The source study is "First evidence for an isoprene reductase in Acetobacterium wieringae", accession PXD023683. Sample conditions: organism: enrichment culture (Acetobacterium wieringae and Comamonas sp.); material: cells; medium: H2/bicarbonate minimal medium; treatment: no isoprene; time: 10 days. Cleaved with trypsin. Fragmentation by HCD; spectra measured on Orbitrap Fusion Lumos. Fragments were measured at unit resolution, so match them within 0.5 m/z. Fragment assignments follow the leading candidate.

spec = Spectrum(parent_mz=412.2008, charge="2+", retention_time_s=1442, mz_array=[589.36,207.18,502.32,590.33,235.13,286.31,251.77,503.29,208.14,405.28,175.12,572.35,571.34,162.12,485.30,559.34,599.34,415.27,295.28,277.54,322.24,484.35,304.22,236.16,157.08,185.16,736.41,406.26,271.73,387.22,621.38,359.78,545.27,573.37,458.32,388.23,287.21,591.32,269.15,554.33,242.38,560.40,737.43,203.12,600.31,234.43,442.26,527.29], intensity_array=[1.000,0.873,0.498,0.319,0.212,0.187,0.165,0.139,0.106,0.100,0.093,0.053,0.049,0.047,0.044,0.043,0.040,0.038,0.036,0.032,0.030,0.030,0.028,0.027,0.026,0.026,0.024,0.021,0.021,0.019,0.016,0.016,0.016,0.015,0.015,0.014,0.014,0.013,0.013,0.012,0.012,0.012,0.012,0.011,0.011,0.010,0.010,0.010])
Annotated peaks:
y1-H2O 157.08
y1 175.12
a2 207.18
b2 235.13
y4²⁺ 251.77
y5-H2O²⁺ or y2-H2O 286.31
y5²⁺ 295.28
b3 322.24
y3 405.28
y3 iso1 406.26
y4-H2O 484.35
y4-NH3 485.30
y4 502.32
y4 iso1 503.29
y5-H2O 571.34
y5-NH3 572.35
y5-NH3 iso1 573.37
y5 589.36
y5 iso1 590.33
y6 736.41
y6 iso1 737.43
First choice: SFSPTER
Confidence: 0.99
Mods: none
Calculated monoisotopic mass: 822.3872 Da
Matched intensity: 86%
Neutral mass: 822.387 Da
Order not fixed by the main ion series: T5-E6